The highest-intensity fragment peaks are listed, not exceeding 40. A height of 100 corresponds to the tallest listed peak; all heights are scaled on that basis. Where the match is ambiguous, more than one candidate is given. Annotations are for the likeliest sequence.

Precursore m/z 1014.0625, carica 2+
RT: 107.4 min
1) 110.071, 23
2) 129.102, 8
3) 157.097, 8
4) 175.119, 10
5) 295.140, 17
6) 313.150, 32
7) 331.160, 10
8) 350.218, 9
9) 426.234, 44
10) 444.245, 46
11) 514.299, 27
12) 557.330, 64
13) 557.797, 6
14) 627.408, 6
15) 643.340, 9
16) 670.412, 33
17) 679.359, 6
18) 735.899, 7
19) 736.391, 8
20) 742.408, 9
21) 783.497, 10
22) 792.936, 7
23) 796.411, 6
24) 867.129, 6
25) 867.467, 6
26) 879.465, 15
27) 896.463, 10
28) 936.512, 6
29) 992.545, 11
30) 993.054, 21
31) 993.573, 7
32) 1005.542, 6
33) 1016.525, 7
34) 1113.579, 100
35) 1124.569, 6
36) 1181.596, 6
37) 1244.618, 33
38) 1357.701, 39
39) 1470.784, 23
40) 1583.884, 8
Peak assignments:
175.119  y1
514.299  y4
643.340  y5
742.408  y6
879.465  y7
1016.525  y8
1113.579  y9
1244.618  y10
1357.701  y11
679.359  y11++
1470.784  y12
735.899  y12++
1583.884  y13
157.097  b1
331.160  b3
444.245  b4
557.330  b5
670.412  b6
783.497  b7
313.150  b3-H2O
426.234  b4-H2O
993.573  b9-H2O
129.102  a1
1005.542  p-NH3++
110.071  Imm-H
Interpretation: (carb)-LSSLIILMPHHVEPLER
Estimated confidence: 0.99
Modifications: carbamylation on the N-terminus; Intensity explained: 82%; Bonds covered: 13 of 16; Protein: Serpin H1 (SERPINH1, P50454); Species: Homo sapiens; Neutral mass: 2026.110 Da; Order taken from the database: P14-E16

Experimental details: Taxonomy: Homo sapiens. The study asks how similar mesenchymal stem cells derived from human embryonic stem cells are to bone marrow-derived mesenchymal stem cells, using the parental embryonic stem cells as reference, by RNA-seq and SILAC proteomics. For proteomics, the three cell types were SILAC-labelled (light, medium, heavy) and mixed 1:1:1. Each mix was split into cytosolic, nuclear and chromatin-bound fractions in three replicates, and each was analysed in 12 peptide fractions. Experimental condition: material: cultured cells; method: SILAC triplex (light, medium, heavy), Q Exactive HCD DDA; mixed cell types: embryonic stem cells, embryonic stem cell-derived MSC, bone marrow-derived MSC; extract: nuclear protein fraction; fraction: 7. Peptides were produced with trypsin as the protease. Fragmentation by HCD.